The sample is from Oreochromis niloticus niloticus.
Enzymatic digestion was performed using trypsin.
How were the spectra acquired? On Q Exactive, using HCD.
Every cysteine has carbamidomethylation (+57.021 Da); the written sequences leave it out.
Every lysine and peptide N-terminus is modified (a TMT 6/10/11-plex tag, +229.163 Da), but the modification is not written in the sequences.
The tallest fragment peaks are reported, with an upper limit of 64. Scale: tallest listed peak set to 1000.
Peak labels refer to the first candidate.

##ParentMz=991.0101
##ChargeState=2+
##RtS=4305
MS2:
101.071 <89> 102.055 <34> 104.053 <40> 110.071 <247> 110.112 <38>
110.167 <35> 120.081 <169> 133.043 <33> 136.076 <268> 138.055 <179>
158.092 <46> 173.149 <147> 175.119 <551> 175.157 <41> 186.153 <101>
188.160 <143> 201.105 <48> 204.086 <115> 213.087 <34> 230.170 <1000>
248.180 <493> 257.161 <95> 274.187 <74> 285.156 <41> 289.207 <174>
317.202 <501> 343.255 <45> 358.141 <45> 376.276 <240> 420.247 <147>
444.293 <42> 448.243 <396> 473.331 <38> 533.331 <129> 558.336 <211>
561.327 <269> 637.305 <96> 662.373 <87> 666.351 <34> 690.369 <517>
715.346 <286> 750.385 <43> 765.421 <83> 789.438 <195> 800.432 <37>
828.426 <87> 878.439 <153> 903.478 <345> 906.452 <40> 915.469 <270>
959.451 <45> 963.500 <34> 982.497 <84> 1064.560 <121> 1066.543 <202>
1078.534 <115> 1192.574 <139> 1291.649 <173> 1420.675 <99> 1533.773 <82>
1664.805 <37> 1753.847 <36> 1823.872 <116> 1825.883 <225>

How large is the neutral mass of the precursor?
The neutral mass is 1980.006 Da, from (m/z − 1.00728) × 2.

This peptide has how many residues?
15 residues.

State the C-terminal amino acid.
R, that is, arginine.

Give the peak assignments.
m/z 175.119: y1
m/z 274.187: y2
m/z 444.293: y4
m/z 558.336: y5
m/z 915.469: y8
m/z 1078.534: y9
m/z 1192.574: y10
m/z 1291.649: y11
m/z 1533.773: y13
m/z 1664.805: y14
m/z 317.202: b1
m/z 448.243: b2
m/z 561.327: b3
m/z 690.369: b4
m/z 789.438: b5
m/z 903.478: b6
m/z 1066.543: b7
m/z 158.092: y1-NH3
m/z 257.161: y2-NH3
m/z 289.207: a1
m/z 420.247: a2
m/z 533.331: a3
m/z 662.373: a4
m/z 982.497: prec-NH3 2+
m/z 285.156: internal NGI
m/z 358.141: internal PME
m/z 102.055: immonium E
m/z 104.053: immonium M
m/z 136.076: immonium Y
m/z 230.170: cleaved tag

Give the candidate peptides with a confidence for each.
{"SMLEVNYPMENGIVR": 0.99}

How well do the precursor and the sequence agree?
Error +2.3 ppm vs. calculated m/z 991.0079.

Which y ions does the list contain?
y1, y2, y4, y5, y8, y9, y10, y11, y13 and y14.

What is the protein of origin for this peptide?
Actin-related protein 2 (ACTR2, I3IY81), residues 71 to 85.